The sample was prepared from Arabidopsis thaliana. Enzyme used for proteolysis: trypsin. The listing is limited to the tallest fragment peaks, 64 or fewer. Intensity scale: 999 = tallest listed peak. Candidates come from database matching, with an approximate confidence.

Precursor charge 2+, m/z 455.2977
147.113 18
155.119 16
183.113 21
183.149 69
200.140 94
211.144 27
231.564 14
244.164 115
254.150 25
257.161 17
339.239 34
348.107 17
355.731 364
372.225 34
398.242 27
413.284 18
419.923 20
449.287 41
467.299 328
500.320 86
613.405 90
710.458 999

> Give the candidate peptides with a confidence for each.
{"AKPLKQPK": 0.99}

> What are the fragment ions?
| m/z | ion |
|---|---|
| 147.113 | y1 |
| 244.164 | y2 |
| 372.225 | y3 |
| 500.320 | y4 |
| 613.405 | y5 |
| 710.458 | y6 |
| 355.731 | y6 2+ |
| 200.140 | b2 |
| 183.113 | b2-NH3 |
| 183.149 | internal PL-CO |
| 211.144 | internal PL |
| 257.161 | internal KQ |
| 339.239 | internal KPL |
| 467.299 | internal PLKQ |